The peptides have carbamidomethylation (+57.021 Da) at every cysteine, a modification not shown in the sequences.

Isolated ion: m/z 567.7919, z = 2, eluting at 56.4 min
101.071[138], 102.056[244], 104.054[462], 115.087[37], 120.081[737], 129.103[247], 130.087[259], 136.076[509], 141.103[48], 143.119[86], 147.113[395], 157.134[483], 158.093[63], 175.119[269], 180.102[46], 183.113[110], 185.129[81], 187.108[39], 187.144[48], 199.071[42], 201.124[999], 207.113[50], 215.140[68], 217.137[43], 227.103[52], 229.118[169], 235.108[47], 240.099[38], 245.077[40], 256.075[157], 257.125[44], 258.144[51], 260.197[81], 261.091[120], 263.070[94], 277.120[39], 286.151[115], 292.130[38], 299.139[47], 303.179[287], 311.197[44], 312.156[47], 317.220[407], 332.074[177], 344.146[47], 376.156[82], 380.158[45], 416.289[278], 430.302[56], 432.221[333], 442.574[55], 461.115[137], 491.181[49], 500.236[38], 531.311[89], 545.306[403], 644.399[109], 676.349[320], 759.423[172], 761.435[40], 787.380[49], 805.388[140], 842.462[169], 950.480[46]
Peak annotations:
104.054	Imm-M
129.103	y1-H2O
130.087	y1-NH3
147.113	y1
201.124	a2
229.118	b2
260.197	y2
312.156	b3-CH4SO
317.220	y3
344.146	DLD internal
376.156	b3
416.289	y4
491.181	b4
531.311	y5
644.399	y6
759.423	y7
842.462	y8-CH4SO
Possible sequences:
  DLM[+15.9949]DLDVGIK - firm
Modifications: oxidation on M3; Precursor mass error: +4.8 ppm; Matched intensity: 40%; Cleavages seen: 8 of 9; Neutral mass: 1133.569 Da; Peptide ends: one end was not made by the enzyme; Residues whose order the peaks leave open: D1-L2

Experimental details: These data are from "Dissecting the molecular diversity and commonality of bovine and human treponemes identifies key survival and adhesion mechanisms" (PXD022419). Proteolysis was carried out with trypsin. The measurements were made on Q Exactive.